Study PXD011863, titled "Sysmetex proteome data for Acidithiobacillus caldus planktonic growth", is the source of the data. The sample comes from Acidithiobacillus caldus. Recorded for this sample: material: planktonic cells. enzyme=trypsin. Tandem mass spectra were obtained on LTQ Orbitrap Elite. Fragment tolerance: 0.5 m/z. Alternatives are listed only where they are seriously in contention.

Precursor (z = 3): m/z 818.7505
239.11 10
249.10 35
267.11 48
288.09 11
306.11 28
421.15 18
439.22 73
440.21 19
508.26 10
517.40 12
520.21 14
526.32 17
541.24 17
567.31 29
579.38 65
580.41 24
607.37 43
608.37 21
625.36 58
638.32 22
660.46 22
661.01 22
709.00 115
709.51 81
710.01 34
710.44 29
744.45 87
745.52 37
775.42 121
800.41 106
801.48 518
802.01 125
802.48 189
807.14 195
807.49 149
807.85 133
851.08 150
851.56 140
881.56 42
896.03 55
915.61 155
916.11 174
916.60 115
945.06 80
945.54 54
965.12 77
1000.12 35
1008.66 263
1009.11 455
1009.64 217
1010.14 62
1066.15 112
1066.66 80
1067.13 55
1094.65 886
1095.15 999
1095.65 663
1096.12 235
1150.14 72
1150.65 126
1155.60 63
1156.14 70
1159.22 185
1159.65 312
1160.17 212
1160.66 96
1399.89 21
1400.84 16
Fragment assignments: y(7) 807.49 | y(12)²⁺ 660.46 | y(14)²⁺ 744.45 | y(15)²⁺ 801.48 | y(16)²⁺ 851.08 | y(17)²⁺ 915.61 | y(18)²⁺ 965.12 | y(19)²⁺ 1008.66 | y(20)²⁺ 1066.15 | y(21)²⁺ 1094.65 | y(22)²⁺ 1159.22 | b(2) 267.11 | b(4) 439.22 | y(22)-H2O²⁺ 1150.14 | b(2)-H2O 249.10 | b(3)-H2O 306.11 | b(6)-H2O 607.37 | y(13)²⁺ or b(20)³⁺ 709.00 | b(4) 13C 440.21 | b(6)-H2O 13C 608.37
Best match: HEGDSVEVNAPGGIREYSILGVR
Confidence in the match: 0.99
Molecular formula: C105H168N32O36
Calculated monoisotopic mass: 2453.2299 Da
Explained intensity: 35%
Backbone bonds with an ion: 11 of 22
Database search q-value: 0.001
Protein's organism: Acidithiobacillus caldus
Precursor neutral mass: 2453.230 Da